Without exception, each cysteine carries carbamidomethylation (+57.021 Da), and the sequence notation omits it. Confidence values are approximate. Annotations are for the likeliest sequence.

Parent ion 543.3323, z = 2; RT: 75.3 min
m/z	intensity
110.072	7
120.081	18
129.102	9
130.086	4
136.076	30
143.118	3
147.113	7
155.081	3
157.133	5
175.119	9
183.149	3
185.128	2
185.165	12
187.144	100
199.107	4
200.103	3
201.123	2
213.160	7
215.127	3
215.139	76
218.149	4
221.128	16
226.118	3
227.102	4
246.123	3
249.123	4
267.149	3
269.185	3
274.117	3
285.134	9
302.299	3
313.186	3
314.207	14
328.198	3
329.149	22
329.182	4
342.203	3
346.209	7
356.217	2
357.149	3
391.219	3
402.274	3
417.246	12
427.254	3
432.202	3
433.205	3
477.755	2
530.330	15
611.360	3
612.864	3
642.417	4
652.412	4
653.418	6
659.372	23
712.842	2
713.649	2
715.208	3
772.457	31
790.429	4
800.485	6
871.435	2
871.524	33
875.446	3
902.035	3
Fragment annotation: 147.113 = y1 +K; 218.149 = y2 +A; 346.209 = y3 +Q; 417.246 = y4 +A; 530.330 = y5 +L; 659.372 = y6 +E; 772.457 = y7 +L; 871.524 = y8 +V; 215.139 = b2 +TL; 314.207 = b3 +V; 129.102 = y1-H2O; 130.086 = y1-NH3; 201.123 = y2-NH3; 328.198 = y3-H2O; 329.182 = y3-NH3; 187.144 = a2; 157.133 = internal LA-CO; 185.128 = internal LA; 185.165 = internal LV-CO; 200.103 = internal AQ; 213.160 = internal LV; 313.186 = internal LAQ; 342.203 = internal VLE; 356.217 = internal LEL; 427.254 = internal LELA
ID: TLVLELAQAK - 99%
Mods: none; Molecular formula: C49H88N12O15; Calculated mass: 1084.6492 Da; Explained intensity: 65%; Bonds covered: 8 of 9; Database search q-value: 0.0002; Protein: Transcription elongation factor SPT6 (A0A0F7SV41); Protein positions: 871-880; Taxon: Phaffia rhodozyma

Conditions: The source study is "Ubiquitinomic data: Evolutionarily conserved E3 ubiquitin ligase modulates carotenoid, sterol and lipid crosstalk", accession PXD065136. Sample organism: Phaffia rhodozyma. Recorded for this sample: strain: CBS 6938; genotype: wild type; material: cells; time: 12 h culture; extract: K-ε-GG ubiquitin remnant peptide enrichment. Proteolytic enzyme: trypsin. Instrument: Q Exactive HF-X, HCD.